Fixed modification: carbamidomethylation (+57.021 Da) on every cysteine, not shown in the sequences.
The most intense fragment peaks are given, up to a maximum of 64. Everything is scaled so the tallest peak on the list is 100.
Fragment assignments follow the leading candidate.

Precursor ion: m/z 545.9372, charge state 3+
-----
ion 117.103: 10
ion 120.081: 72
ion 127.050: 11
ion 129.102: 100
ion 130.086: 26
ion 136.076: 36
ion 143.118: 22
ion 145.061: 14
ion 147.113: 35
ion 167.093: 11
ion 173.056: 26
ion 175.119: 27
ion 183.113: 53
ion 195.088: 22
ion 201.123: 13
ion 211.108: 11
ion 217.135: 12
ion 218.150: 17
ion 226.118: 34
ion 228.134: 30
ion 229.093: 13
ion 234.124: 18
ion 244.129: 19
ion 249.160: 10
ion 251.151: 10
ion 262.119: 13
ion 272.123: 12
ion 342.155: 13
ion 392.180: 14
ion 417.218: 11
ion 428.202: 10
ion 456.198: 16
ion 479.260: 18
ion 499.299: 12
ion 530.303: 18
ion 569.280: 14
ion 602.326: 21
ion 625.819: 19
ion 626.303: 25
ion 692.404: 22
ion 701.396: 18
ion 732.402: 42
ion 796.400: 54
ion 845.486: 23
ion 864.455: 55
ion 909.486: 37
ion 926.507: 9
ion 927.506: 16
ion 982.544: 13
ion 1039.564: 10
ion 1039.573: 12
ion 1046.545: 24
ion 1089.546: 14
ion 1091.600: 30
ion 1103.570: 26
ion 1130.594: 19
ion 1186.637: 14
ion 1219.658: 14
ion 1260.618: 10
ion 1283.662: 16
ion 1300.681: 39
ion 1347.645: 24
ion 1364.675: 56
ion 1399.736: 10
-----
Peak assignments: 147.113 y1, 218.150 y2, 479.260 y4, 626.303 y5, 796.400 y7, 909.486 y8, 1046.545 y9, 1103.570 y10, 625.819 y11++, 1364.675 y12, 173.056 b2, 272.123 b3, 129.102 y1-H2O, 130.086 y1-NH3, 201.123 y2-NH3, 732.402 y7-CH4SO, 845.486 y8-CH4SO, 982.544 y9-CH4SO, 1039.564 y10-CH4SO, 1186.637 y11-CH4SO, 1300.681 y12-CH4SO, 1347.645 y12-NH3, 145.061 a2, 244.129 a3, 342.155 int. FGH, 456.198 int. NFGH, 120.081 Imm-F
Best candidate: DGVNFGHLGLM(ox)FNAK
Confidence: almost certain
Mods: oxidation on M11 | Formula: C73H110N20O21S | Calculated monoisotopic mass: 1634.7875 Da | Precursor mass error: +1.4 ppm | Matched intensity: 53% | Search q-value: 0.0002 | Protein match: 3-keto-disaccharide hydrolase domain-containing protein (NEMVEDRAFT_v1g246689, A7SQ30) | Organism: Nematostella vectensis | Stretches of unproven order: D1-G2, G9-L10, F12-N13

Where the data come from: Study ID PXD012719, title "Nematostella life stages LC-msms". Material from Nematostella vectensis was analysed. Peptides were produced with trypsin as the protease. The peptides were measured on Q Exactive. Multiply charged fragments may be listed at their singly charged m/z, since the data were charge-deconvoluted.